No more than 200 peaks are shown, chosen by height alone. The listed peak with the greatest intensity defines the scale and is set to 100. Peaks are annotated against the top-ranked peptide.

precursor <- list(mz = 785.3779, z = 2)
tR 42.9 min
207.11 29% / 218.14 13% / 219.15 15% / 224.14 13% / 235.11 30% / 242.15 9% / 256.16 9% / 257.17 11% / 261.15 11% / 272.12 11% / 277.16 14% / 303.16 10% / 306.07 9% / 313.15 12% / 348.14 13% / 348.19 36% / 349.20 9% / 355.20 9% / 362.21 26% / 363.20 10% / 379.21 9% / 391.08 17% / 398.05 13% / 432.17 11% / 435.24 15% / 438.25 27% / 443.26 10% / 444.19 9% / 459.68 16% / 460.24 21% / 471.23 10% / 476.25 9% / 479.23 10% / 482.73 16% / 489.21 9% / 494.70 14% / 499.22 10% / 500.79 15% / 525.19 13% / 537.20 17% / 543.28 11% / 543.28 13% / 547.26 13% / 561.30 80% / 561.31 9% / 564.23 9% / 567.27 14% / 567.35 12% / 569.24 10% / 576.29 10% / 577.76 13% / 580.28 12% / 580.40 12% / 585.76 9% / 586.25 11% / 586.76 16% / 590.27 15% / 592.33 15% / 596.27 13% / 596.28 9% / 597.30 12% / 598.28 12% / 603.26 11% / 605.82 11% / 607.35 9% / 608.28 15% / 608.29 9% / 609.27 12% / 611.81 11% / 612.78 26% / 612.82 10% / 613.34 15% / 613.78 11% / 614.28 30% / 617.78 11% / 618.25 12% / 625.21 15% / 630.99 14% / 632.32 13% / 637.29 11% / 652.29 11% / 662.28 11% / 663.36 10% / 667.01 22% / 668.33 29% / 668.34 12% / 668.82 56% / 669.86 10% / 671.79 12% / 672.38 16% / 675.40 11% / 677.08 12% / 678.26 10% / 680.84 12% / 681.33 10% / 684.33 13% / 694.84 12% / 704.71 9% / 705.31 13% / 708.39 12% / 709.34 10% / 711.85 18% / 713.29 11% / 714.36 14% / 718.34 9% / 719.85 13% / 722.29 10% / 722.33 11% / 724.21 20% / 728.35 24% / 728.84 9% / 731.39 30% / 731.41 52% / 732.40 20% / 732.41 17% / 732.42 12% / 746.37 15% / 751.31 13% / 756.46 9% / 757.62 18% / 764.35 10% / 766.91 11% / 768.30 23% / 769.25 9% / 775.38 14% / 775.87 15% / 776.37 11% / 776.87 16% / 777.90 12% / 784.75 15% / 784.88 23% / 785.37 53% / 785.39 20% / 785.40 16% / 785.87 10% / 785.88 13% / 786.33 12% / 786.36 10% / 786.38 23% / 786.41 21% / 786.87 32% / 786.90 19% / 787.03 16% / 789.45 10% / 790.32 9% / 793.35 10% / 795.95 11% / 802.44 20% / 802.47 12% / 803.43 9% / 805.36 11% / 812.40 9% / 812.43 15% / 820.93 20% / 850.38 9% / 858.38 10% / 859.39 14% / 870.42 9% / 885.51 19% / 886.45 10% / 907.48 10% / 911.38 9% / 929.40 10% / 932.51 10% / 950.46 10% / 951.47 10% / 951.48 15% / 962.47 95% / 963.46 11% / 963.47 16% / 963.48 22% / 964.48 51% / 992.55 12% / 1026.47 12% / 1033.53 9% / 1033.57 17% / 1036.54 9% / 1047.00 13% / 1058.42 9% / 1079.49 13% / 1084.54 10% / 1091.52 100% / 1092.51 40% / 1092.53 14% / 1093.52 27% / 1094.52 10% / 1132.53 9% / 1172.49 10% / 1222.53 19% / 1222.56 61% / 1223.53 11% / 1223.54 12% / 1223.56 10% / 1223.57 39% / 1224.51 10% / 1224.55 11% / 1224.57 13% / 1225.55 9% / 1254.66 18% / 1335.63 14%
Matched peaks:
1091.52: y(10)
962.47: y(9)
561.30: y(5)
1222.56: y(11)
785.37: prec²⁺
731.41: y(7)
348.19: b(3)
235.11: b(2)
207.11: a(2)
668.33: y(12)²⁺
362.21: y(3)
768.30: b(6)
963.48: y(9)+i
802.44: y(8)
732.41: y(7)+i
776.87: prec-NH3²⁺
963.47: y(9)+i
590.27: b(5)-H2O
608.28: b(5)
714.36: y(7)-NH3
1335.63: y(12)
543.28: y(5)-H2O
580.28: a(5)
603.26: y(11)-NH3²⁺
261.15: y(2)
479.23: b(4)
1223.56: y(11)+i
785.87: prec²⁺+i
Interpretation: SFLMEC(+57.02)AGLQATNK (confidence 99%)
Mods: carbamidomethylation on C6
Molecular formula: C66H108N18O22S2
Monoisotopic mass: 1568.7327 Da
Protein match: Bifunctional NAD(P)H-hydrate repair enzyme (nnrE, A0ABY6HX01)
Residues: 29-42
Precursor neutral mass: 1568.741 Da

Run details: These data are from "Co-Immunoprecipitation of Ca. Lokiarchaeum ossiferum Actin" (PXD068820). Source species: Candidatus Lokiarchaeum ossiferum. Sample details: material: formaldehyde-crosslinked cell lysate; treatment: anti-Lokiactin antibody pull-down; extract: immunoprecipitation, on-bead digest. The digest was prepared with trypsin. The mass spectrometer was timsTOF HT.